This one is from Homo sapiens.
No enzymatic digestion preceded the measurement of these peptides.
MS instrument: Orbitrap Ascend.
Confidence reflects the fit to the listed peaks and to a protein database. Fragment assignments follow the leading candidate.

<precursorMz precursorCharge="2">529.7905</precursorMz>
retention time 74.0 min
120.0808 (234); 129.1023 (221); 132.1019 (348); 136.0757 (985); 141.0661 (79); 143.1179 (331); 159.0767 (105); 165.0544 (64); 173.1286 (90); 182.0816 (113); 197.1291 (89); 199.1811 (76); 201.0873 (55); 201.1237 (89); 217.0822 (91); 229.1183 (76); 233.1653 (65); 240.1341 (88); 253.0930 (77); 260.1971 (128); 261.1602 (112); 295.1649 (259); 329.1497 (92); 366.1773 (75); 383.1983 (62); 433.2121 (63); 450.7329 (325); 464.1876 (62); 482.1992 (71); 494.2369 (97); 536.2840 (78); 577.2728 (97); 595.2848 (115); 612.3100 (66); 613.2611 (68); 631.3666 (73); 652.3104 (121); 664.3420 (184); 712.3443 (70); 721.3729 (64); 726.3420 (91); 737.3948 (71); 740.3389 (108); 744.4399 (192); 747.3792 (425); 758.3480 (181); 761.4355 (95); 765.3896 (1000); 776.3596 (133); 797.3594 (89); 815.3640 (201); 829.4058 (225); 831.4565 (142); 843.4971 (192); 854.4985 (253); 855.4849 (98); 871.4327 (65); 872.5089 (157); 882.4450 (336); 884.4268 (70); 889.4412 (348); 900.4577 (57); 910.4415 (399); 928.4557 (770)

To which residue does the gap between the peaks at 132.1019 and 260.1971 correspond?
With a residue mass of 128.0950, lysine (K) matches the gap of 128.0952.

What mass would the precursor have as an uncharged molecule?
That works out to 1057.566 Da: (m/z − 1.00728) × 2.

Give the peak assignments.
132.1019 = y1+, 159.0767 = a2+, 260.1971 = y2+, 631.3666 = y5+, 854.4985 = y7-H2O+, 855.4849 = y7-NH3+, 872.5089 = y7+

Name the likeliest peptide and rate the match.
  GEQLELEKL, confident
Another precursor seems to contribute: GLIDHQTYL, 2+, precursor 530.28. Ions: 295.1649 = y2+, 536.2840 = b5+, 664.3420 = b6+, 765.3896 = b7+, 776.3596 = y6+, 889.4412 = y7+, 928.4557 = b8+